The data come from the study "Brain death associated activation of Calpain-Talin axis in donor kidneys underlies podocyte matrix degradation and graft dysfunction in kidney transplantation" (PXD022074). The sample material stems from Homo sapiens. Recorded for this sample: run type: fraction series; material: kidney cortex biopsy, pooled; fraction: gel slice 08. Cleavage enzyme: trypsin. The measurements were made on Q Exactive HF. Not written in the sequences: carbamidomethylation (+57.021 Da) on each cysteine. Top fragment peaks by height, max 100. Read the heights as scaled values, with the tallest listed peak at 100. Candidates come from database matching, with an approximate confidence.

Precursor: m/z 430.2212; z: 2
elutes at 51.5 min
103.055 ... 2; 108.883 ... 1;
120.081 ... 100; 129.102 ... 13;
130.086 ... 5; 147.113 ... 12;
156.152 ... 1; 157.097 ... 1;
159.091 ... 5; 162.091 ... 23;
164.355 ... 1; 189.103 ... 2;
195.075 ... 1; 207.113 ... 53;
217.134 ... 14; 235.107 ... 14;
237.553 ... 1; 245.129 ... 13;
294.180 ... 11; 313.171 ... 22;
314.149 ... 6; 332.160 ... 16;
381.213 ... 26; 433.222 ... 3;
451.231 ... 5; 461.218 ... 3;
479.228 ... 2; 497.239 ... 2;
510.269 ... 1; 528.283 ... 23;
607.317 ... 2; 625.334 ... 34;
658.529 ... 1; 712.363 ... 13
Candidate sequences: {"FSPFSFK": "very high, 99%"}
Elemental formula: C44H58N8O10
Monoisotopic mass: 858.4276 Da
Error: +0.3 ppm
Source protein: V-type proton ATPase 116 kDa subunit a 4 (ATP6V0A4, Q9HBG4)
Position in protein: 825-831
Species: Homo sapiens
What each peak is: 147.113 [y1+] | 294.180 [y2+] | 381.213 [y3+] | 528.283 [y4+] | 625.334 [y5+] | 313.171 [y5++] | 712.363 [y6+] | 235.107 [b2+] | 332.160 [b3+] | 479.228 [b4+] | 129.102 [y1-H2O+] | 130.086 [y1-NH3+] | 510.269 [y4-H2O+] | 607.317 [y5-H2O+] | 314.149 [b3-H2O+] | 461.218 [b4-H2O+] | 207.113 [a2+] | 451.231 [a4+] | 217.134 [internal PF-CO] | 245.129 [internal PF] | 120.081 [imm. F]